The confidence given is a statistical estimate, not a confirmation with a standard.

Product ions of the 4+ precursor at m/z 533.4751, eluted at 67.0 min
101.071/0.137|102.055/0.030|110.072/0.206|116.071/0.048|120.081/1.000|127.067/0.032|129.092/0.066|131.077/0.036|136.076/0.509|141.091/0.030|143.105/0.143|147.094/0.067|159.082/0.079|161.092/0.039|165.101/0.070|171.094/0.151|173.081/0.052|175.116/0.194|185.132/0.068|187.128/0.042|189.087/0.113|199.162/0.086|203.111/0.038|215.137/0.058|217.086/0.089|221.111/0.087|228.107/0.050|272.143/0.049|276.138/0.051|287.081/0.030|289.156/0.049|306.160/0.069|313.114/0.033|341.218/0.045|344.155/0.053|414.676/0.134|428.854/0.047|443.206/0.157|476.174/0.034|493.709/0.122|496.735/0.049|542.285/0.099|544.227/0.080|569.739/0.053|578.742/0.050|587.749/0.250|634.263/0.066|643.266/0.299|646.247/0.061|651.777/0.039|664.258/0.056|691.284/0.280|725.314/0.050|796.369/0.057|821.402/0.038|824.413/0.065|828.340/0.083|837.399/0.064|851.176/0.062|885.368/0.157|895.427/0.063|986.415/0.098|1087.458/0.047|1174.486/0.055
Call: YGDGTSTFQSTTGHC[+45.9877]VHMR (0.99)
Modified residues: methylthio (MMTS) blocking on C15
Precursor mass error: -0.2 ppm
Share of listed intensity explained: 64%
Order not shown by the fragments: Y1-T7, V16-H17
Ion assignments: 175.12 = y1 | 306.16 = y2 | 542.29 = y4 | 691.28 = y5 | 828.34 = y6 | 414.68 = y6^2 | 885.37 = y7 | 986.42 = y8 | 493.71 = y8^2 | 1087.46 = y9 | 544.23 = y9^2 | 1174.49 = y10 | 587.75 = y10^2 | 651.78 = y11^2 | 725.31 = y12^2 | 578.74 = y10-H2O^2 | 643.27 = y11-NH3^2 | 476.17 = b5-H2O | 664.26 = b7-H2O | 161.09 = internal-TS-CO | 189.09 = internal-TS | 101.07 = imm(Q) | 110.07 = imm(H) | 120.08 = imm(F) | 136.08 = imm(Y)

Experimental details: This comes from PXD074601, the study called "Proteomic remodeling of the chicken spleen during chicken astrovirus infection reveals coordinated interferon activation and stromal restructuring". The sample comes from Gallus gallus. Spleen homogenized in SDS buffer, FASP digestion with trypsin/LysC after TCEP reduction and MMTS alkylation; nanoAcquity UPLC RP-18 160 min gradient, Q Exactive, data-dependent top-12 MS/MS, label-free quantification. Sample conditions: strain: specific-pathogen-free White Leghorn; material: spleen; time: 4 days post-infection. Proteins were cut into peptides with trypsin. MS instrument: Q Exactive.